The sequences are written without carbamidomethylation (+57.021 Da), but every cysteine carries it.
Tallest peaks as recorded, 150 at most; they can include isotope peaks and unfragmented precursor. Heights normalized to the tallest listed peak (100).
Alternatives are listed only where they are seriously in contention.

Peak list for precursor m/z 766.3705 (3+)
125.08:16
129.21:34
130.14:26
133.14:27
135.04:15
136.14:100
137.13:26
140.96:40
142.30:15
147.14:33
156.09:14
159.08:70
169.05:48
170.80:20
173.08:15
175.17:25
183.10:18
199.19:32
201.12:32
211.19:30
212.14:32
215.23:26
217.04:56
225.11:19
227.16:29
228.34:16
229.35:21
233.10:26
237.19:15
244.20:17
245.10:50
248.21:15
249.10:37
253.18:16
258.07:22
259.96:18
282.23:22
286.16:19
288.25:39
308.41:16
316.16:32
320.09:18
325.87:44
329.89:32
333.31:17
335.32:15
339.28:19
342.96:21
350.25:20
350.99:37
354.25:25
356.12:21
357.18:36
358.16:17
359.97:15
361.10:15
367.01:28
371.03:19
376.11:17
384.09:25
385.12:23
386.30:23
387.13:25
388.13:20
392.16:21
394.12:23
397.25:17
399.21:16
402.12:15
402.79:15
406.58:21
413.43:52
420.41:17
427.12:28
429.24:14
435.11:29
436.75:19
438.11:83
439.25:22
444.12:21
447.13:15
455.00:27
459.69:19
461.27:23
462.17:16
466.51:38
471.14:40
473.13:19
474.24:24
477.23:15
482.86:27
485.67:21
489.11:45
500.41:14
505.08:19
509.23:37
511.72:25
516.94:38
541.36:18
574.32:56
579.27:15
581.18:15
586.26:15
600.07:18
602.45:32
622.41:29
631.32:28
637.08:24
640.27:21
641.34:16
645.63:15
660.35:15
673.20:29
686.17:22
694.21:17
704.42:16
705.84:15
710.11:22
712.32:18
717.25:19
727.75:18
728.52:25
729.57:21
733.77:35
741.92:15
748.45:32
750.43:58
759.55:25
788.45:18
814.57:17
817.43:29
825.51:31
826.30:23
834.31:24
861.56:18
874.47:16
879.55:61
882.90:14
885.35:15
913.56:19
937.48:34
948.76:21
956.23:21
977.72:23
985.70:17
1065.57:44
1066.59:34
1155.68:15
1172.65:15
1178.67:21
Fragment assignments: y1+ (147.14), y3+ (350.99), y4+ (438.11), y5+ (509.23), y6+ (622.41), y7+ (750.43), y8+ (879.55), y9+ (1065.57), y10+ (1178.67), b2+ (245.10), b4+ (489.11), b6+ (631.32), a2+ (217.04), imm. Y (136.14), imm. W (159.08), y4+ isotope (439.25), y9+ isotope (1066.59)
Peptide: LMDEAAPPMYIWEQLASGFK
Conf.: 99%
Modifications: none
Mass error: -0.5 ppm
Intensity explained: 21%
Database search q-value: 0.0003
Precursor neutral mass: 2296.090 Da
Order taken from the database: L1-M2, D3-E4, P7-Y10, G18-F19

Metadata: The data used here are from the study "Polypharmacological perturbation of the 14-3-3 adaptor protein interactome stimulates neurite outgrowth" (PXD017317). Sample origin: Rattus norvegicus. Sample details: material: cortical neuron lysate; time: 7 days in vitro; extract: GST-14-3-3 epsilon pull-down. Cleaved with trypsin. For these measurements the instrument was Orbitrap Fusion. Fragment tolerance: 0.5 m/z.